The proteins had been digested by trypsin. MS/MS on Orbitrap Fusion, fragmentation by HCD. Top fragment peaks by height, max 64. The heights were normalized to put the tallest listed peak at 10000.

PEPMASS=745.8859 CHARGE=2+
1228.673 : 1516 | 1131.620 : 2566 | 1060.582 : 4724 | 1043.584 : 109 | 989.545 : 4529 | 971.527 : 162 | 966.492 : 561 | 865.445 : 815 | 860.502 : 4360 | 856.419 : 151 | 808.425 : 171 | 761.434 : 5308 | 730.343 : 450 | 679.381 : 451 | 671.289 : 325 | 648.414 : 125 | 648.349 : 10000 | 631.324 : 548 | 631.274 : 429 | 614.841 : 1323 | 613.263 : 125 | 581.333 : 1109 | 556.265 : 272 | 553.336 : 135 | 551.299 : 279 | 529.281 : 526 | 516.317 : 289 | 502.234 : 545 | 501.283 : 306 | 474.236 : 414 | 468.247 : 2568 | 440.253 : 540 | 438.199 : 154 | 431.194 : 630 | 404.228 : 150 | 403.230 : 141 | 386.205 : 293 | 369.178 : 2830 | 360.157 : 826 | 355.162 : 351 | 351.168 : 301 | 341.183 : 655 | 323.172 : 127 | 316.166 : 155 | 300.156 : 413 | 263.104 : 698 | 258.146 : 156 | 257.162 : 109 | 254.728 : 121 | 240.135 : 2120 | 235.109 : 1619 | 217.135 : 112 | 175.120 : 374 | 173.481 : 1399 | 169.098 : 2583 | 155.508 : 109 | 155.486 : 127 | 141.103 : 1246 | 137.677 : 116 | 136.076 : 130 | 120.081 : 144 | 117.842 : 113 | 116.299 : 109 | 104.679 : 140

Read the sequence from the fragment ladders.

The precursor sits at m/z 745.8859 with charge 2+, so the neutral mass is 1489.757 Da.

Beginning at water plus a proton (19.018), read the y ions from the C-terminus:
y1 175.120: +156.102 = R
y(n) 404.228: +229.108 = a mass that would fit Q + T
y(n) 551.299: +147.071 = F
y(n) 648.349: +97.050 = P
y(n) 761.434: +113.085 = L/I
y(n) 860.502: +99.068 = V
y(n) 989.545: +129.043 = E
y(n) 1060.582: +71.037 = A
y(n) 1131.620: +71.038 = A
y(n) 1228.673: +97.053 = P
What remains between the final y ion and the whole peptide (MH+)? 262.09 = a mass that would fit D + F, or M + M

b-ion ladder, read starting at the N-terminus, from a single proton (1.007):
b2 263.104: +262.097 = a mass that would fit D + F, or M + M
b3 360.157: +97.053 = P
b4 431.194: +71.037 = A
b5 502.234: +71.040 = A
b6 631.274: +129.040 = E
b7 730.343: +99.069 = V

That gives <262.097>PAAEVLPF<229.108>R; these steps do not settle the rest. Leu and Ile weigh the same, so both are written L.

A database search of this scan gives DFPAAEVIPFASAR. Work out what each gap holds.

262.097 Da is DF, whose residues add up to 262.095.
229.108 Da is ASA, whose residues add up to 229.106.
The peptide's calculated mass is 1489.757 Da.

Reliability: 0.99
Fragment ions: 175.120 y1, 404.228 y4, 551.299 y5, 648.349 y6, 761.434 y7, 860.502 y8, 989.545 y9, 1060.582 y10, 1131.620 y11, 1228.673 y12, 614.841 y12^2, 263.104 b2, 360.157 b3, 431.194 b4, 502.234 b5, 631.274 b6, 730.343 b7, 316.166 y3-NH3, 631.324 y6-NH3, 971.527 y9-H2O, 613.263 b6-H2O, 235.109 a2, 474.236 a5, 141.103 int(PA-CO), 169.098 int(PA), 240.135 int(PAA), 300.156 int(AEV), 369.178 int(PAAE), 468.247 int(PAAEV), 581.333 int(PAAEVI), 120.081 imm F
Likely interfering peptide: VGAGPFPTELDDATGEYLQQK (3+, m/z 746.03): 403.230 y3, 516.317 y4, 529.281 b6, 679.381 y5, 808.425 y6, 856.419 b9, 865.445 y7, 966.492 y8